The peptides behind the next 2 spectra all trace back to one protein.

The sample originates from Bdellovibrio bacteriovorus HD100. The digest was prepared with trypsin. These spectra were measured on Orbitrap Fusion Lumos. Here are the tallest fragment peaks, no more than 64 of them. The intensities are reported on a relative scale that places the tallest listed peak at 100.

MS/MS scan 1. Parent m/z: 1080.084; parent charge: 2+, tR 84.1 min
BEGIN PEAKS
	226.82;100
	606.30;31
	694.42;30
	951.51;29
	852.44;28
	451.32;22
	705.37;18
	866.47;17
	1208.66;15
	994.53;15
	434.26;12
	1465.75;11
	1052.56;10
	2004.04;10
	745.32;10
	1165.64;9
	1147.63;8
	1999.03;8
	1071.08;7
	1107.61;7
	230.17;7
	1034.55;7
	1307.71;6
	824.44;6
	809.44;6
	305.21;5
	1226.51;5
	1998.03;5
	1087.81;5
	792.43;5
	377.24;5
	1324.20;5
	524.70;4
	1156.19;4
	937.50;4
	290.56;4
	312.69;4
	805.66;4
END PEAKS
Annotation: 451.32 [y1] | 694.42 [y3] | 809.44 [y4] | 866.47 [y5] | 937.50 [y6] | 994.53 [y7] | 1107.61 [y8] | 1208.66 [y9] | 434.26 [b1] | 606.30 [b3] | 705.37 [b4] | 852.44 [b5] | 951.51 [b6] | 1052.56 [b7] | 1165.64 [b8] | 1465.75 [b12] | 792.43 [y4-NH3] | 1034.55 [b7-H2O] | 1147.63 [b8-H2O] | 824.44 [a5] | 1071.08 [p-H2O^2] | 305.21 [tag ion]
Top candidate: (+304.21)-EGDVFVTLGAGDGWK(+304.21)
Estimated probability: 99%

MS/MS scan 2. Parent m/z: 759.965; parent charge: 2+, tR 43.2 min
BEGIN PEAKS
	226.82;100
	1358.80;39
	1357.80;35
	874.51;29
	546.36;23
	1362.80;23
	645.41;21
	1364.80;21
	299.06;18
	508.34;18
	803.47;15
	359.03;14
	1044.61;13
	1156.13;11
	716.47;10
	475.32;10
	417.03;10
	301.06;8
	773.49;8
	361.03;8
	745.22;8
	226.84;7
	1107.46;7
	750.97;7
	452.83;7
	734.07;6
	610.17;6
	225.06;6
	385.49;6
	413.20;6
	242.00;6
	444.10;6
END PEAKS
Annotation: 508.34 [y2] | 803.47 [y5] | 874.51 [y6] | 1044.61 [y8] | 475.32 [b2] | 546.36 [b3] | 716.47 [b5] | 773.49 [b6]
Top candidate: (+304.21)-GIAVAGTHGK(+304.21)
Estimated probability: 99%

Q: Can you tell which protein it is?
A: UDP-N-acetylmuramate--L-alanine ligase (murC, P61676).

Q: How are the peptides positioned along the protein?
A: GIAVAGTHGK (107-116), EGDVFVTLGAGDGWK (430-444).

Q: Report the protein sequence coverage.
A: The coverage comes to 25 of 453 residues, or 6%.